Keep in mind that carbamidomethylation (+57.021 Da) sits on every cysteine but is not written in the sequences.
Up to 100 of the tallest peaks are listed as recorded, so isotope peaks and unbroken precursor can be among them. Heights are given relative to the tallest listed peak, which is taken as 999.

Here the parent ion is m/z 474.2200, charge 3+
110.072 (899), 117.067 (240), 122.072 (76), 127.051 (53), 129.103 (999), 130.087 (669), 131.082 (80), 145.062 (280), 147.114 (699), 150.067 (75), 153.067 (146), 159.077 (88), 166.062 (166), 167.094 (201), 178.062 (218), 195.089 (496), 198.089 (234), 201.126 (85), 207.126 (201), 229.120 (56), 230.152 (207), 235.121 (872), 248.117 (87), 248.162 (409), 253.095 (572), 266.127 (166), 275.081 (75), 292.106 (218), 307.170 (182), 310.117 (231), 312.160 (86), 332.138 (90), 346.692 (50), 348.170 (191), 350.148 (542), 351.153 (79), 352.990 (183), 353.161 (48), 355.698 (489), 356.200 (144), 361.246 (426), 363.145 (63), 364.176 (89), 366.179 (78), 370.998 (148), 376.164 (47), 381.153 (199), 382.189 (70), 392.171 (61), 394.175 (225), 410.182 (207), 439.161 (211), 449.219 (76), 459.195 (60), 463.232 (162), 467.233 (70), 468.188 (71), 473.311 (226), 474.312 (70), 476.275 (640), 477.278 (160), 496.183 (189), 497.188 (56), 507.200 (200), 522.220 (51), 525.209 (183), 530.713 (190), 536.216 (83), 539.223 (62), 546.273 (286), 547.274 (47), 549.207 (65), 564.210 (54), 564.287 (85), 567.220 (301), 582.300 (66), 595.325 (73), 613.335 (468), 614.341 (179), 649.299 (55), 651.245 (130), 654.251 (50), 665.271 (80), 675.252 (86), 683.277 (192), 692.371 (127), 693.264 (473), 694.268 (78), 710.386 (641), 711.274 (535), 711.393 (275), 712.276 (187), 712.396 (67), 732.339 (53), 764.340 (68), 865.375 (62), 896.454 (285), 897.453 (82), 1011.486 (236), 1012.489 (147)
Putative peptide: GSAGHDGEPHDLTK (confidence 90%)
PTMs: none; Chemical formula: C58H89N19O23; Cleavages seen: 9 of 13; Precursor neutral mass: 1419.638 Da; Stretches of unproven order: G1-S2, A3-H5, G7-E8
Peak labels:
H immonium: 110.072
a2: 117.067
b2-H2O: 127.051
y1-H2O: 129.103
y1-NH3: 130.087
internal SA-CO: 131.082
b2: 145.062
y1: 147.114
internal SA: 159.077
internal GH-CO: 167.094
internal GH: 195.089
b3-H2O: 198.089
internal DL-CO: 201.126
internal PH-CO: 207.126
internal DL: 229.120
y2-H2O: 230.152
internal PH: 235.121
y2: 248.162
internal HD: 253.095
internal AGH: 266.127
y5 2+: 307.170
internal GHD: 310.117
y6-H2O 2+: 346.692
internal PHD: 350.148
internal PHD isotope: 351.153
internal SAGH: 353.161
y6 2+: 355.698
y6 2+ isotope: 356.200
y3: 361.246
internal HDL: 366.179
internal AGHD: 381.153
a5: 382.189
b5-H2O: 392.171
b5: 410.182
internal HDGE: 439.161
internal PHDL: 463.232
y4: 476.275
y4 isotope: 477.278
b6-H2O: 507.200
b6: 525.209
b11 2+: 530.713
y5-H2O: 595.325
y5: 613.335
y5 isotope: 614.341
a8: 683.277
y6-H2O: 692.371
b8-H2O: 693.264
b8-H2O isotope: 694.268
y6: 710.386
b8: 711.274
y6 isotope: 711.393
b8 isotope: 712.276
y6 2nd isotope: 712.396
y8: 896.454
y8 isotope: 897.453
y9: 1011.486
y9 isotope: 1012.489

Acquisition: This sample is of Homo sapiens origin. Which fragmentation method? HCD.